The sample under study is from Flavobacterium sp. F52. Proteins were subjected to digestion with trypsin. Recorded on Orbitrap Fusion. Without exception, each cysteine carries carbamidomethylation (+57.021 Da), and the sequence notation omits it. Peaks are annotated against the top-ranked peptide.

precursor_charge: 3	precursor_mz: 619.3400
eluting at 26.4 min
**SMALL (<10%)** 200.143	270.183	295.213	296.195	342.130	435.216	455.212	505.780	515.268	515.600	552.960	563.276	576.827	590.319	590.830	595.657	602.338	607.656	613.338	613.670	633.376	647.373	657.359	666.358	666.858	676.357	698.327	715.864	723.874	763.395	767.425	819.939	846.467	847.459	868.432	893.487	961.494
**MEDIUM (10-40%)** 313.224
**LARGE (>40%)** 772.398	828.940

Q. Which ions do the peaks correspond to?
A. 435.216 y4; 563.276 y5 +Q; 676.357 y6 +I; 846.467 y8 +GL; 961.494 y9 +D; 666.358 y12^2 +ELK; 723.874 y13^2 +D; 772.398 y14^2 +P; 515.268 y14^3; 828.940 y15^2 +L; 552.960 y15^3; 595.657 y16^3 +K; 200.143 b2 +AK; 313.224 b3 +L; 767.425 b7; 505.780 b9^2 +KD; 590.830 b11^2 +GL; 647.373 b12^2 +I; 657.359 y12-H2O^2; 763.395 y14-H2O^2; 819.939 y15-H2O^2; 295.213 b3-H2O; 296.195 b3-NH3; 613.338 prec-H2O^3; 613.670 prec-NH3^3; 342.130 internal PDE; 455.212 internal LPDE; 515.600 y14^3+i; 666.858 y12^2+i

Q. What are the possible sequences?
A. AKLPDELKDGLIQSSNK
Probability: 99%